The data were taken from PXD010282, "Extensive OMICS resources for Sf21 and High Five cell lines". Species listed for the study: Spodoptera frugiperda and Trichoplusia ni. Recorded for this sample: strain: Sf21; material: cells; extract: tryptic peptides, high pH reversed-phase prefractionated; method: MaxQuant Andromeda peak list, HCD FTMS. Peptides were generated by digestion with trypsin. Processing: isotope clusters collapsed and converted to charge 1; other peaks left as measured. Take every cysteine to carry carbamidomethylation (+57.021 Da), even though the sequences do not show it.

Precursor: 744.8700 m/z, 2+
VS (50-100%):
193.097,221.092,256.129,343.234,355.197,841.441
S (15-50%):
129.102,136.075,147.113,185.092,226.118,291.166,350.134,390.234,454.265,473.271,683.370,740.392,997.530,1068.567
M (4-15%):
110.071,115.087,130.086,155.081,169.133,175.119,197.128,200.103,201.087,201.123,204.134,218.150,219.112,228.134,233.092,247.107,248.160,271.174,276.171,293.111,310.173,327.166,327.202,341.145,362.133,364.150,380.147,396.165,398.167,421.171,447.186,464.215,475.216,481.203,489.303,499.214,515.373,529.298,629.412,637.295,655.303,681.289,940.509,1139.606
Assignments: 147.113 y1 +K, 343.234 y3 +PV, 529.298 y5 +GE, 683.370 y7 +PG, 740.392 y8 +G, 841.441 y9 +T, 940.509 y10 +V, 997.530 y11 +G, 1068.567 y12 +A, 1139.606 y13 +A, 221.092 b2 +GY, 350.134 b3 +E, 421.171 b4 +A, 129.102 y1-H2O, 130.086 y1-NH3, 454.265 y4-H2O, 193.097 a2, 155.081 internal GP, 169.133 internal PV-CO, 197.128 internal PV, 200.103 internal AAG, 201.087 internal EA, 201.123 internal VT, 228.134 internal AGV, 256.129 internal TGP, 293.111 internal YE, 341.145 internal PGGE, 355.197 internal VTGP, 364.150 internal YEA, 136.075 immonium Y
Sequences that fit:
#1 GYEAAGVTGPGGEPVK: very high
Mods: none
Molecular formula: C65H101N17O23
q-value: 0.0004
Taxon: Spodoptera frugiperda